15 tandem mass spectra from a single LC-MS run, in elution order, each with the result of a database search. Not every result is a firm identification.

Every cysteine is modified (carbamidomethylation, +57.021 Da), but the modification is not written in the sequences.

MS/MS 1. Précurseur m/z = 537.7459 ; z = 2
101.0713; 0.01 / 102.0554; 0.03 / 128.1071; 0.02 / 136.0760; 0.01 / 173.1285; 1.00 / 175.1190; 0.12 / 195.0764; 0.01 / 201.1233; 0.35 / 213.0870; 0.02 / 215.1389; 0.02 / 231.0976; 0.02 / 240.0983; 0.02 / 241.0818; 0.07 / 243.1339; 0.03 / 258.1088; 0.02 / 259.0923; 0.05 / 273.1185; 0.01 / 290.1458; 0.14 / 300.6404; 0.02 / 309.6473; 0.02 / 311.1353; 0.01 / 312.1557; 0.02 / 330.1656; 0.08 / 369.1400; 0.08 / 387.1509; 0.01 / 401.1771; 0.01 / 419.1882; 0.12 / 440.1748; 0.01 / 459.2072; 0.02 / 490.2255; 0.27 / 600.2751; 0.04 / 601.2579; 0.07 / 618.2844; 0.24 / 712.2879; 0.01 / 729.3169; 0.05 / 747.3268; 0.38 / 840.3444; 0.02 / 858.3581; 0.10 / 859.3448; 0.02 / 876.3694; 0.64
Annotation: nothing assigned
Suggested sequence: unidentified

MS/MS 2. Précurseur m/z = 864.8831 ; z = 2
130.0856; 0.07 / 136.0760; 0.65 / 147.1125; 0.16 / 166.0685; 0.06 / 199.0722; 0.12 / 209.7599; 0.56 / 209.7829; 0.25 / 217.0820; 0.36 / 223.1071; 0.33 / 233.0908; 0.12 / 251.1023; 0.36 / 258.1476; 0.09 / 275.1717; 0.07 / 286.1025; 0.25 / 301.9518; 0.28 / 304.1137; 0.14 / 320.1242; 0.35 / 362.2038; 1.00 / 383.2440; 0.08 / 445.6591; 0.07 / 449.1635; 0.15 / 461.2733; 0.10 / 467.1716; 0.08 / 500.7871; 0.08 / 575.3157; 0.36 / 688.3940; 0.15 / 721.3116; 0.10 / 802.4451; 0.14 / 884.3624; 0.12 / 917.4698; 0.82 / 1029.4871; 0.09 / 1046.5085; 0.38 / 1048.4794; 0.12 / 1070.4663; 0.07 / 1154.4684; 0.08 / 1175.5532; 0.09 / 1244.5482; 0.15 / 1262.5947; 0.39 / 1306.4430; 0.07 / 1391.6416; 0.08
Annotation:
| m/z | ion |
|---|---|
| 362.2038 | y3 |
| 917.4698 | y8 |
| 136.0760 | Y immonium |
| 1262.5947 | y11 |
| 1046.5085 | y9 |
| 575.3157 | y5 |
| 251.1023 | b2 |
| 217.0820 | int. SE |
| 320.1242 | b3-H2O |
| 223.1071 | a2 |
| 286.1025 | int. SSE-H2O |
| 147.1125 | y1 |
| 688.3940 | y6 |
| 449.1635 | b4-H2O |
| 304.1137 | int. SSE |
| 802.4451 | y7 |
| 233.0908 | b2-H2O |
| 199.0722 | int. SE-H2O |
| 461.2733 | y4 |
| 1029.4871 | y9-NH3 |
| 1175.5532 | y10 |
| 258.1476 | y2-NH3 |
| 467.1716 | b4 |
| 1391.6416 | y12 |
| 1154.4684 | b10 |
| 275.1717 | y2 |
| 130.0856 | y1-NH3 |
Suggested sequence: YSSESEEN[Deamidated]NLNVSQK
Estimated confidence: 0.90
Could also be: YSSESEENN[Deamidated]LNVSQK (0.05)
The site of the modification is ambiguous.
Molecular formula: C70H109N19O32; Backbone bonds with an ion: 13 of 14; Order not shown by the fragments: Y1-S2

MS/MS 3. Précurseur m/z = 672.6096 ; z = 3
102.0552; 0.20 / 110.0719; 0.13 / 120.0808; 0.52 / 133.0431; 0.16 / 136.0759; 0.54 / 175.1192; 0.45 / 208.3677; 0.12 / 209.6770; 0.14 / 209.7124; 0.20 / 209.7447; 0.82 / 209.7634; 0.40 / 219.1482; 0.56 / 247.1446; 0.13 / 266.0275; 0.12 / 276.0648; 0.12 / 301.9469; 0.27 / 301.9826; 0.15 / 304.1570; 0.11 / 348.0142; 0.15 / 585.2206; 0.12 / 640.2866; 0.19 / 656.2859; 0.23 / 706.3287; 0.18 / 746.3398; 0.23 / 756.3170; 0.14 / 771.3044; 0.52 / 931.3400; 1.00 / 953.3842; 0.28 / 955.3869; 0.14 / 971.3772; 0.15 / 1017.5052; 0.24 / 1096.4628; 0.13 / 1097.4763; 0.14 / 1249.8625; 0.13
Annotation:
| m/z | ion |
|---|---|
| 931.3400 | y7 |
| 136.0759 | Y immonium |
| 771.3044 | y6 |
| 175.1192 | y1 |
| 953.3842 | b8-H2O |
| 656.2859 | y5 |
| 102.0552 | E immonium |
| 640.2866 | b5 |
| 133.0431 | C(cam) immonium |
| 971.3772 | b8 |
| 110.0719 | H immonium |
Suggested sequence: HM[Oxidation]QINDESLCDSCYAR picked at isotope +1
Estimated confidence: 0.90
Could also be: none found
Molecular formula: C79H123N25O31S3; Backbone bonds with an ion: 6 of 15; Order not shown by the fragments: H1-N5, D6-S8, S12-A15

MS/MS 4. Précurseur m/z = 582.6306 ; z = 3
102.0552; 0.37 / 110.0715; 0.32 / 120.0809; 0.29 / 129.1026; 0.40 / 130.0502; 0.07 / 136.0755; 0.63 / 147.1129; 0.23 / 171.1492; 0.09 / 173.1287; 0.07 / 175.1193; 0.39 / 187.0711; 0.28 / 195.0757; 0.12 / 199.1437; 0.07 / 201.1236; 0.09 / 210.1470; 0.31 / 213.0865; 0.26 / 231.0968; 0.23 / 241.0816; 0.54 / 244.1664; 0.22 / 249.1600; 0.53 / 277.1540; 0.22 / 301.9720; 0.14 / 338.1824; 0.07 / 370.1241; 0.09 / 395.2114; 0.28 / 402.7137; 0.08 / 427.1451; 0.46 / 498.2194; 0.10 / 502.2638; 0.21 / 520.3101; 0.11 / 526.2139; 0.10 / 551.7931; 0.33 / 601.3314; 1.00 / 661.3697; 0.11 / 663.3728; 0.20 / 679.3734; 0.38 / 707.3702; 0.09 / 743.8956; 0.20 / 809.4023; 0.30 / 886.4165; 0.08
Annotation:
| m/z | ion |
|---|---|
| 601.3314 | y10++ |
| 241.0816 | b2-H2O |
| 427.1451 | b4-H2O |
| 175.1193 | y1 |
| 679.3734 | y12++ |
| 102.0552 | a1 |
| 551.7931 | y9++ |
| 187.0711 | int. EG |
| 395.2114 | y6++ |
| 231.0968 | a2 |
| 502.2638 | y8++ |
| 743.8956 | y13++ |
| 526.2139 | b5-H2O |
| 171.1492 | int. VV-CO |
| 370.1241 | b3-H2O |
| 199.1437 | int. VV |
Suggested sequence: EEEGVVVVDSEEIRR picked at isotope +1
Estimated confidence: 0.99
Could also be: none found
Molecular formula: C72H121N21O29; Backbone bonds with an ion: 7 of 14; Order not shown by the fragments: G4-V5, V8-D9, S10-R14

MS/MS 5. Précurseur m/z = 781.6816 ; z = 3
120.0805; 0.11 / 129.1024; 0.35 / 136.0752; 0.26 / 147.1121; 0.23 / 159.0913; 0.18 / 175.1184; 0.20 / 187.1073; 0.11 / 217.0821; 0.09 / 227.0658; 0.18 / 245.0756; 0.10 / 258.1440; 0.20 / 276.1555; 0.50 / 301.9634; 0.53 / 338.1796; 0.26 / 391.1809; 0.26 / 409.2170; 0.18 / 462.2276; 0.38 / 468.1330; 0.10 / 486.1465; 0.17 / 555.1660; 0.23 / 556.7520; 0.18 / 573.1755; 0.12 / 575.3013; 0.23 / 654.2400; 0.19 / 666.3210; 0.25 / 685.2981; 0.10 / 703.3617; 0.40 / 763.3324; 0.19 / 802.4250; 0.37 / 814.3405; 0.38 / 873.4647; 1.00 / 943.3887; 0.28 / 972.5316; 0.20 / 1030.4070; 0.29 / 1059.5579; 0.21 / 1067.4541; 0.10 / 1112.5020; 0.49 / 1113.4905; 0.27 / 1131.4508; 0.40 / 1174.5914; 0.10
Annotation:
| m/z | ion |
|---|---|
| 1112.5020 | b9 |
| 1131.4508 | y9 |
| 814.3405 | y6 |
| 1030.4070 | y8 |
| 943.3887 | y7 |
| 136.0752 | Y immonium |
| 338.1796 | y2 |
| 175.1184 | y1 |
| 556.7520 | b9++ |
| 409.2170 | y3 |
| 685.2981 | y5 |
| 1067.4541 | y9-CH4SO |
Suggested sequence: KYNVNYTNDVTSEEM[Oxidation]EAYR picked at isotope +1
Estimated confidence: 0.99
Could also be: none found
Molecular formula: C99H148N26O38S; Backbone bonds with an ion: 9 of 18; Order not shown by the fragments: K1-D9, M15-E16

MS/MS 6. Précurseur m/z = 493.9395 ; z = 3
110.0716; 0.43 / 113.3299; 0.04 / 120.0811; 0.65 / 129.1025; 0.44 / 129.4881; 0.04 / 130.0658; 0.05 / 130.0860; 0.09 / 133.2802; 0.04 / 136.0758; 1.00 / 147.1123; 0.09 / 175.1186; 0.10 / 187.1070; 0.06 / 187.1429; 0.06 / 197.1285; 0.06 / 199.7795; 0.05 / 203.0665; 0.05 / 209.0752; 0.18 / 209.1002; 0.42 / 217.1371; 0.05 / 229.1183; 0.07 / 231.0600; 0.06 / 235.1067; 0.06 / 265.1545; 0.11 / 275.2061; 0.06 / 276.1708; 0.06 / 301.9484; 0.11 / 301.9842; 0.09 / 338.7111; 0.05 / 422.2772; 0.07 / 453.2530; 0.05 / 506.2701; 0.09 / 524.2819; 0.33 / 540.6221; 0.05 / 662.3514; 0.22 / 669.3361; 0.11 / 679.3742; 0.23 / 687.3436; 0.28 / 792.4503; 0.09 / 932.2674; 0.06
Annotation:
| m/z | ion |
|---|---|
| 136.0758 | Y immonium |
| 120.0811 | F immonium |
| 129.1025 | y1-H2O |
| 110.0716 | H immonium |
| 524.2819 | b5 |
| 687.3436 | b6 |
| 679.3742 | y5 |
| 662.3514 | y5-NH3 |
| 669.3361 | b6-H2O |
| 130.0860 | y1-NH3 |
| 147.1123 | y1 |
| 506.2701 | b5-H2O |
| 792.4503 | y6 |
| 422.2772 | y3 |
| 275.2061 | y2 |
| 276.1708 | int. FK |
| 235.1067 | int. AY |
Suggested sequence: HTLTAYIQEFKK picked at isotope +1
Estimated confidence: 0.99
Could also be: none found
Molecular formula: C69H107N17O19; Backbone bonds with an ion: 6 of 11; Order not shown by the fragments: H1-A5, Q8-E9

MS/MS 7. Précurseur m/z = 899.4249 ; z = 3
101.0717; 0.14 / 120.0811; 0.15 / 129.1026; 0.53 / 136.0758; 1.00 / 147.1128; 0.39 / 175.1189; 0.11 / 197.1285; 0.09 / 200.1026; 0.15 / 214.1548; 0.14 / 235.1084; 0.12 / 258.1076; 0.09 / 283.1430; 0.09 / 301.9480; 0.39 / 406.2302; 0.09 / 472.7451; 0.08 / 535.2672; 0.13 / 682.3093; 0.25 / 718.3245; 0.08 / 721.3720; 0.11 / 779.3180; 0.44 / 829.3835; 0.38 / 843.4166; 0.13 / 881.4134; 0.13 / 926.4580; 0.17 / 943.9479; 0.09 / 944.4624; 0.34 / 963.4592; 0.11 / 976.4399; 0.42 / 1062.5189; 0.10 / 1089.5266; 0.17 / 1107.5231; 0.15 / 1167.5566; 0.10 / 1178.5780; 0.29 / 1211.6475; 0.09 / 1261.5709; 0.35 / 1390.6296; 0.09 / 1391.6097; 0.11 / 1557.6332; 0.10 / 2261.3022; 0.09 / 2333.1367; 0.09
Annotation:
| m/z | ion |
|---|---|
| 136.0758 | Y immonium |
| 129.1026 | y1-H2O |
| 976.4399 | y8 |
| 147.1128 | y1 |
| 829.3835 | y7 |
| 1261.5709 | y11 |
| 944.4624 | b9 |
| 1178.5780 | b11 |
| 682.3093 | y6 |
| 1089.5266 | y9 |
| 926.4580 | b9-H2O |
| 1107.5231 | b10 |
| 200.1026 | int. AQ |
| 120.0811 | F immonium |
| 101.0717 | Q immonium |
| 535.2672 | y5 |
| 843.4166 | b8 |
| 235.1084 | int. YA |
| 258.1076 | int. QE |
| 406.2302 | y4 |
| 1390.6296 | y12 |
| 472.7451 | b9++ |
| 718.3245 | b13++ |
Suggested sequence: KVTAEDAQTYAQEN[Deamidated]GLFFM[Oxidation]ETSAK
Estimated confidence: 0.85
Could also be: KVTAEDAQTYAQENGLFFM[Oxidation]ETSAK picked at isotope +1 (0.05)
Either deamidation, or the instrument picked a heavier isotope.
Molecular formula: C117H178N28O43S; Backbone bonds with an ion: 13 of 23; Order not shown by the fragments: K1-Q8, N14-G15, T21-A23

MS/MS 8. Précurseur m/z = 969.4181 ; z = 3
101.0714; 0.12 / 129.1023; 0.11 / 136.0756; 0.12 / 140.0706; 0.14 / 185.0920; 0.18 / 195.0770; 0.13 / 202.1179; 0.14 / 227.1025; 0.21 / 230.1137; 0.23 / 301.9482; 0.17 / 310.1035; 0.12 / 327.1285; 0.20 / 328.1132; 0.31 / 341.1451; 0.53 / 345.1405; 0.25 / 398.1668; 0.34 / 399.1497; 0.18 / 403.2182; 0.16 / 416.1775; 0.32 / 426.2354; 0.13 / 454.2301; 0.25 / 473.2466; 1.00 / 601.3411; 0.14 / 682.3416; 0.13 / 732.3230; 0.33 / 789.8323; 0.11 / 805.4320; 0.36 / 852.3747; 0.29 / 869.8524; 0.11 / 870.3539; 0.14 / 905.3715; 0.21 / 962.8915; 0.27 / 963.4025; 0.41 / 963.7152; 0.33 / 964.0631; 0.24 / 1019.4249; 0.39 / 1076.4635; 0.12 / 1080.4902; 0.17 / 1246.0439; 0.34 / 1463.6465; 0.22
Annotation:
| m/z | ion |
|---|---|
| 473.2466 | y4 |
| 341.1451 | int. PEN |
| 1019.4249 | y17++ |
| 805.4320 | y7 |
| 398.1668 | b4-H2O |
| 1246.0439 | y21++ |
| 732.3230 | y12++ |
| 416.1775 | b4 |
| 328.1132 | b3-NH3 |
| 852.3747 | b8-NH3 |
| 962.8915 | y16++ |
| 345.1405 | b3 |
| 454.2301 | int. PENI |
| 230.1137 | b2 |
| 1463.6465 | y12 |
| 905.3715 | y15++ |
| 227.1025 | int. PE |
| 327.1285 | b3-H2O |
| 399.1497 | b4-NH3 |
| 1080.4902 | y9 |
| 403.2182 | y7++ |
| 601.3411 | y5 |
| 870.3539 | y14++ 13C |
| 202.1179 | a2 |
| 682.3416 | int. PENIID |
| 136.0756 | Y immonium |
| 101.0714 | a1 |
| 869.8524 | y14++ |
| 789.8323 | y13++ |
Suggested sequence: QTDAPENIIDACN[Deamidated]GYYCDGFKPNSR
Estimated confidence: 0.99
Could also be: none found
Molecular formula: C122H180N34O45S2; Backbone bonds with an ion: 13 of 24; Order not shown by the fragments: Q1-T2, P5-I8, G14-Y16, C17-D18, G19-F20, P22-R25

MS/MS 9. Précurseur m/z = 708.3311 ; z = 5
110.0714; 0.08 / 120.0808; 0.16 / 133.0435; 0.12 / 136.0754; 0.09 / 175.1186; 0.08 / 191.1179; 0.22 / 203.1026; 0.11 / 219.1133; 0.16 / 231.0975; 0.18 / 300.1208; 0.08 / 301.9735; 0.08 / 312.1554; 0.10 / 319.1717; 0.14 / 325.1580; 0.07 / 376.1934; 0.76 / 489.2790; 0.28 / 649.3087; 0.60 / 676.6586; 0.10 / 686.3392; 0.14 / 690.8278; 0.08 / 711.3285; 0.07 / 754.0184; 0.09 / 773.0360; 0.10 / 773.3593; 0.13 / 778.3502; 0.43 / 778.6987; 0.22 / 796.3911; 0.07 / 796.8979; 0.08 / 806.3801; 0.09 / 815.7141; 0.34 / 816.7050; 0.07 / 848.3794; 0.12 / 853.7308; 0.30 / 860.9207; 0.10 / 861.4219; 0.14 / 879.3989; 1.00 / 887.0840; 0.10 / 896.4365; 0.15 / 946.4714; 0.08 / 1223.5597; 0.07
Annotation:
| m/z | ion |
|---|---|
| 879.3989 | y8 |
| 376.1934 | y4 |
| 649.3087 | y6 |
| 778.3502 | y7 |
| 815.7141 | b23+++ |
| 853.7308 | b24+++ |
| 489.2790 | y5 |
| 191.1179 | a2 |
| 231.0975 | int. TE |
| 120.0808 | F immonium |
| 219.1133 | b2 |
| 319.1717 | y3 |
| 133.0435 | C(cam) immonium |
| 203.1026 | int. TE-CO |
| 676.6586 | b19+++ |
| 773.0360 | b22+++ |
| 754.0184 | b21+++ |
| 110.0714 | H immonium |
| 175.1186 | y1 |
| 325.1580 | y6++ |
| 711.3285 | b13++ |
Suggested sequence: AFLDVHEQEGSHAGGIHLEMTGQNVTECIGGSR picked at isotope +1
Estimated confidence: 0.60
Could also be: AFLDVHEQEGSHAGGIHLEMTGQ[Deamidated]NVTECIGGSR (0.15); AFLDVHEQEGSHAGGIHLEMTGQN[Deamidated]VTECIGGSR (0.05)

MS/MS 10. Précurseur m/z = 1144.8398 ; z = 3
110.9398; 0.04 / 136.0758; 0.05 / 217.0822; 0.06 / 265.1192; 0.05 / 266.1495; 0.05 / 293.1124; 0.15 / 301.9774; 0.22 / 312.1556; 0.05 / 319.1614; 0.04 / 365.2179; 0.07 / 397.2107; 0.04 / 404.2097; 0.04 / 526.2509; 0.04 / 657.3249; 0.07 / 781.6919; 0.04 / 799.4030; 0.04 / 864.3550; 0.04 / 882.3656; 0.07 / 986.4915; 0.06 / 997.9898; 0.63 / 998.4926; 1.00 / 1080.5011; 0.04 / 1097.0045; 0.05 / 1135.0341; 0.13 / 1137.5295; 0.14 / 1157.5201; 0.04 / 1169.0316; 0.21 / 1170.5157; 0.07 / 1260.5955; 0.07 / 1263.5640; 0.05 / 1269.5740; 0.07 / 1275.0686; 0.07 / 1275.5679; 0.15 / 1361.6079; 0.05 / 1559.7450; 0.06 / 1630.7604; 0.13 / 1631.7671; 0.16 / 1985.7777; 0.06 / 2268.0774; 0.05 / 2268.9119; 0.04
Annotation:
| m/z | ion |
|---|---|
| 1169.0316 | y20++ |
| 1275.5679 | y22++ 13C |
| 1275.0686 | y22++ |
| 882.3656 | b8 |
| 217.0822 | b2 |
| 136.0758 | Y immonium |
| 312.1556 | b3-H2O |
| 864.3550 | b8-H2O |
| 526.2509 | y4 |
| 397.2107 | y3 |
Suggested sequence: DTLGCYTAPDPPRPEDLPATCGEMM[Oxidation]IEYSK picked at isotope +2
Estimated confidence: 0.30
Could also be: DTLGCYTAPDPPRPEDLPATCGEM[Oxidation]MIEYSK picked at isotope +2 (0.30)
The site of the modification is ambiguous.

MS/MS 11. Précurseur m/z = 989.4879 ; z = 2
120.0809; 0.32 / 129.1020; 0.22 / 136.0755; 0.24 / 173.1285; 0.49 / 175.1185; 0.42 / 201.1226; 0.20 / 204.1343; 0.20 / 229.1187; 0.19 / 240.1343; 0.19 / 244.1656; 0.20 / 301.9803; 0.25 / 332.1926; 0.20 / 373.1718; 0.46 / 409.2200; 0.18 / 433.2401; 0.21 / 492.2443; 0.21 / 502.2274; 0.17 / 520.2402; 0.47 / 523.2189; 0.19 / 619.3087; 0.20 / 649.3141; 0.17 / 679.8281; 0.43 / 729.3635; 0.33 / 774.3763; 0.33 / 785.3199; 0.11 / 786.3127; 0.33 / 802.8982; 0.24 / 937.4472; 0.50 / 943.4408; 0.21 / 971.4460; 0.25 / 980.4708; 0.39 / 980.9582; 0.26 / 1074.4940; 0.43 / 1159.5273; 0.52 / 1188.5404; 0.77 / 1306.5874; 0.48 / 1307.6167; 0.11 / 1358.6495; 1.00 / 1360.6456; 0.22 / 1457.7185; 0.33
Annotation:
| m/z | ion |
|---|---|
| 1358.6495 | y11 |
| 1188.5404 | y9 |
| 937.4472 | y7 |
| 173.1285 | int. SL-CO |
| 520.2402 | b5 |
| 373.1718 | b4 |
| 1074.4940 | y8 |
| 679.8281 | y11++ |
| 175.1185 | y1 |
| 980.4708 | parent-NH3++ |
| 774.3763 | y6 |
| 729.3635 | y12++ |
| 1457.7185 | y12 |
| 120.0809 | F immonium |
| 802.8982 | y13++ |
| 136.0755 | Y immonium |
| 492.2443 | a5 |
| 619.3087 | b6 |
| 201.1226 | int. SL |
| 240.1343 | b3-H2O |
| 229.1187 | int. LD |
| 409.2200 | y3 |
| 502.2274 | b5-H2O |
Suggested sequence: GSLDFVGINHYTTYYAR picked at isotope +1
Estimated confidence: 0.99
Could also be: none found
Molecular formula: C91H129N23O27; Backbone bonds with an ion: 9 of 16; Order not shown by the fragments: G1-D4, G7-I8, T12-Y14, Y15-A16

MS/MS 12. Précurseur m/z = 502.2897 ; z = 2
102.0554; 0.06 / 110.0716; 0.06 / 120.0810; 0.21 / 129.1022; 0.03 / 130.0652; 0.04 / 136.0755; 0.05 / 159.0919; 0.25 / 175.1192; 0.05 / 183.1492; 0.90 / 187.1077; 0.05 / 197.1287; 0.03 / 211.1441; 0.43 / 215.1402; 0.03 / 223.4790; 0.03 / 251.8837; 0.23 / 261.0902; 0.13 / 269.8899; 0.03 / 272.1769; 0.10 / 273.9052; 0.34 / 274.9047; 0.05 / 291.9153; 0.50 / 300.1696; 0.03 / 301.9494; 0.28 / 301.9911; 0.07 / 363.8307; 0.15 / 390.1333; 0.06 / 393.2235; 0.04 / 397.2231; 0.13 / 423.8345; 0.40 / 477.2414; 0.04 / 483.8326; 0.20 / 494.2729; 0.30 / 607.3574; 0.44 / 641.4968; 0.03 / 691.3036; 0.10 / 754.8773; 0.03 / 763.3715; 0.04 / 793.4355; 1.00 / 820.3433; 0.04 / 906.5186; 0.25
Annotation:
| m/z | ion |
|---|---|
| 793.4355 | y6 |
| 183.1492 | a2 |
| 607.3574 | y5 |
| 211.1441 | b2 |
| 494.2729 | y4 |
| 159.0919 | W immonium |
| 906.5186 | y7 |
| 120.0810 | F immonium |
| 397.2231 | b3 |
| 272.1769 | int. LW-CO |
| 175.1192 | y1 |
| 393.2235 | y3 |
| 477.2414 | y4-NH3 |
| 197.1287 | int. IT-H2O |
| 300.1696 | int. LW |
| 215.1402 | int. IT |
Suggested sequence: PLWITFAR
Estimated confidence: 0.99
Could also be: none found
Molecular formula: C50H74N12O10; Backbone bonds with an ion: 6 of 7; Order not shown by the fragments: F6-A7

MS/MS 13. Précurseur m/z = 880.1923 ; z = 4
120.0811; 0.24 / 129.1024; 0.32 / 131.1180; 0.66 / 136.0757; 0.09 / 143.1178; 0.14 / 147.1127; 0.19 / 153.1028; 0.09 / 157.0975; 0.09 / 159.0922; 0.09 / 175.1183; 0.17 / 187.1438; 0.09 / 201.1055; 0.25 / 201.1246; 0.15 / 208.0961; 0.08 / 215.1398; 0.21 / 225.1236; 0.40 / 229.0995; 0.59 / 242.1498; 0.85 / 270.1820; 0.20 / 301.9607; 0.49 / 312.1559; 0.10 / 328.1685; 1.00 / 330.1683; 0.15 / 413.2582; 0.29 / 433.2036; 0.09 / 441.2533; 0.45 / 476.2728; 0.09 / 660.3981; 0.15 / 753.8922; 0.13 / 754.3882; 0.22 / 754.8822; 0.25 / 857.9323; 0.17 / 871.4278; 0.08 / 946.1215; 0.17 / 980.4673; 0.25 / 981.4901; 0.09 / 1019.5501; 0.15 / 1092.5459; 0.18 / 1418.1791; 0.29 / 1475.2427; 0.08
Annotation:
| m/z | ion |
|---|---|
| 328.1685 | int. PMV |
| 242.1498 | b2 |
| 441.2533 | int. PMVL |
| 225.1236 | b2-NH3 |
| 129.1024 | y1-H2O |
| 120.0811 | F immonium |
| 147.1127 | y1 |
| 330.1683 | int. SLE |
| 660.3981 | y6 |
| 312.1559 | int. SLE-H2O |
| 136.0757 | Y immonium |
| 476.2728 | y4 |
Suggested sequence: LQPMVLPQSEFDHPEKGDALYAM[Oxidation]ELALSLEK picked at isotope +2
Estimated confidence: 0.45
Could also be: LQPMVLPQ[Deamidated]SEFDHPEKGDALYAM[Oxidation]ELALSLEK picked at isotope +1 (0.05); LQPM[Oxidation]VLPQSEFDHPEKGDALYAMELALSLEK picked at isotope +2 (0.05)

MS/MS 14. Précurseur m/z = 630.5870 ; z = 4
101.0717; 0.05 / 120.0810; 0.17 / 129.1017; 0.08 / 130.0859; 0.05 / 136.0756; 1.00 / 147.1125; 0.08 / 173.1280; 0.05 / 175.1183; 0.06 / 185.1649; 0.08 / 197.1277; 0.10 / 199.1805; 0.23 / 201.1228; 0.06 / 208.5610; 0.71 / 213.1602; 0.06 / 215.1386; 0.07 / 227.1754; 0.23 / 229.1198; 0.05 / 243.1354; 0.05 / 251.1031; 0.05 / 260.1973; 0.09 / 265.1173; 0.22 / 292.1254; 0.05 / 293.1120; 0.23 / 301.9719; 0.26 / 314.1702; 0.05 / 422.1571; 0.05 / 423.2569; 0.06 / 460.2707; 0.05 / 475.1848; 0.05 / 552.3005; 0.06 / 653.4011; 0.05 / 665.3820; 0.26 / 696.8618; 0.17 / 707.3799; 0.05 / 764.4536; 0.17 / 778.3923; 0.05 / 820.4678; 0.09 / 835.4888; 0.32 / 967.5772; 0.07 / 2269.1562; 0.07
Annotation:
| m/z | ion |
|---|---|
| 136.0756 | Y immonium |
| 835.4888 | y7 |
| 665.3820 | y5 |
| 293.1120 | int. EY |
| 227.1754 | int. LI |
| 199.1805 | int. LI-CO |
| 265.1173 | int. EY-CO |
| 696.8618 | b13++ |
| 764.4536 | y6 |
| 260.1973 | y2 |
| 820.4678 | b7 |
| 129.1017 | y1-H2O |
| 185.1649 | int. VL-CO |
| 147.1125 | y1 |
| 215.1386 | int. LE-CO |
| 552.3005 | y4 |
| 423.2569 | y3 |
| 213.1602 | int. VL |
| 460.2707 | b8++ |
| 778.3923 | b14++ |
| 707.3799 | b6 |
| 101.0717 | Q immonium |
| 130.0859 | y1-NH3 |
| 243.1354 | int. LE |
| 314.1702 | int. VVD |
Suggested sequence: NHKDVLIVVDSGDYQAVLEYLK picked at isotope +1
Estimated confidence: 0.99
Could also be: none found
Molecular formula: C114H180N28O36; Backbone bonds with an ion: 12 of 21; Order not shown by the fragments: N1-L6, V9-D13

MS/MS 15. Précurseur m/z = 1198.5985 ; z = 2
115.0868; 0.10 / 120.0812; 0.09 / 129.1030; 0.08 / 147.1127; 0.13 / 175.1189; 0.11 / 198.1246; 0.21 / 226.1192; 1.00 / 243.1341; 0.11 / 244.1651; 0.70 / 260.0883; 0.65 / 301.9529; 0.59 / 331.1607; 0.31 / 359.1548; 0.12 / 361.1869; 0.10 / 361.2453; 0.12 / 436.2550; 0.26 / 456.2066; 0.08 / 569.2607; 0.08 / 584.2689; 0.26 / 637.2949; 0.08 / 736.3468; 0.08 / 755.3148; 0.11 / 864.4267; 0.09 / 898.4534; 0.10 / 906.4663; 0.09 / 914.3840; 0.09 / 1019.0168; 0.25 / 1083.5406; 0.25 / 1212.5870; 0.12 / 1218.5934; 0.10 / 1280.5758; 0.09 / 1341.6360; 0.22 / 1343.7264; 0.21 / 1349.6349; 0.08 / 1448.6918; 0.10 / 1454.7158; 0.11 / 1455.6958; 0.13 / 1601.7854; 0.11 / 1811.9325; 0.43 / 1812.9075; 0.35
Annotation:
| m/z | ion |
|---|---|
| 260.0883 | b3 |
| 1811.9325 | y15 |
| 331.1607 | a4 |
| 436.2550 | int. PQPI |
| 584.2689 | b6 |
| 1083.5406 | y9 |
| 1019.0168 | y17++ |
| 1341.6360 | y11 |
| 147.1127 | y1 |
| 359.1548 | b4 |
| 361.2453 | y3 |
| 1212.5870 | y10 |
| 1601.7854 | y13 |
| 1454.7158 | y12 |
| 898.4534 | y7 |
| 906.4663 | y15++ |
| 120.0812 | F immonium |
| 129.1030 | y1-H2O |
| 456.2066 | b5 |
Suggested sequence: SGDVPQPIFLEEGQEFNFTIK picked at isotope +1
Estimated confidence: 0.99
Could also be: none found
Molecular formula: C110H163N25O35; Backbone bonds with an ion: 12 of 20; Order not shown by the fragments: S1-D3, P7-I8, G13-Q14, E15-F18, T19-I20

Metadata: The sample material stems from Arabidopsis thaliana. Atlas of the proteome and phosphoproteome of 30 tissues of Arabidopsis thaliana Col-0, with protein complex profiling by size-exclusion chromatography in leaf, flower and root, and a seed protein chase experiment with cycloheximide or MG132 over 8 to 24 h. Each sample was deeply fractionated offline, so runs are fractions of samples. Tissues homogenized, trypsin digested; full proteome fractionated by hydrophilic strong anion exchange (24 fractions), phosphopeptides IMAC-enriched and basic RP fractionated; native SEC (Superose 6, 80 fractions); DDA on Q Exactive HF. Sample conditions: strain: Columbia-0; genotype: wild type. Peptides were generated by digestion with trypsin. Spectra were acquired by HCD fragmentation; the instrument was Q Exactive HF.